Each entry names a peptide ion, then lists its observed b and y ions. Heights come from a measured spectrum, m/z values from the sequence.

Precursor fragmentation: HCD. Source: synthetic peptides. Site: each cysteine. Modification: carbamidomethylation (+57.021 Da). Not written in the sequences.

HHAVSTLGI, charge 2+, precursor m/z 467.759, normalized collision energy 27
1. 132.102 40 y1+
2. 189.123 100 y2+
3. 223.119 2 b4++
4. 266.635 2 b5++
5. 275.125 24 b2+
6. 302.207 10 y3+
7. 317.159 7 b6++
8. 346.162 10 b3+
9. 373.701 6 b7++
10. 402.212 8 b8++
11. 445.231 27 b4+
12. 490.287 1 y5+
13. 532.263 11 b5+
14. 633.310 50 b6+
15. 746.394 40 b7+
16. 803.416 43 b8+

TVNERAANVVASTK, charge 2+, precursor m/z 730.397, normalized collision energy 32
1. 147.113 49 y1+
2. 201.123 14 b2+
3. 248.160 75 y2+
4. 315.166 5 b3+
5. 335.193 90 y3+
6. 406.230 88 y4+
7. 428.717 28 b8++
8. 478.251 58 b9++
9. 505.298 32 y5+
10. 508.796 17 y10++
11. 527.786 24 b10++
12. 563.304 14 b11++
13. 600.310 12 b5+
14. 604.366 6 y6+
15. 606.820 6 b12++
16. 630.339 19 y12++
17. 671.347 3 b6+
18. 679.873 6 y13++
19. 718.409 9 y7+
20. 742.384 13 b7+
21. 789.446 7 y8+
22. 856.427 47 b8+
23. 860.484 12 y9+
24. 955.496 98 b9+
25. 1054.564 100 b10+
26. 1125.601 87 b11+
27. 1212.633 56 b12+
28. 1259.670 9 y12+
29. 1313.681 30 b13+

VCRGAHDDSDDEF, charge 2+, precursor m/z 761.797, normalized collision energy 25
1. 166.086 1 y1+
2. 260.106 3 b2+
3. 295.129 3 y2+
4. 398.680 3 b7++
5. 416.207 3 b3+
6. 456.193 8 b8++
7. 499.709 4 b9++
8. 544.266 11 b5+
9. 557.223 24 b10++
10. 612.215 3 y5+
11. 614.736 77 b11++
12. 679.257 100 b12++
13. 681.325 14 b6+
14. 712.263 5 y12++
15. 727.242 2 y6+
16. 796.352 11 b7+
17. 842.269 3 y7+
18. 911.379 14 b8+
19. 979.328 4 y8+
20. 998.411 3 b9+
21. 1113.438 4 b10+
22. 1228.465 7 b11+
23. 1263.487 3 y11+
24. 1357.507 4 b12+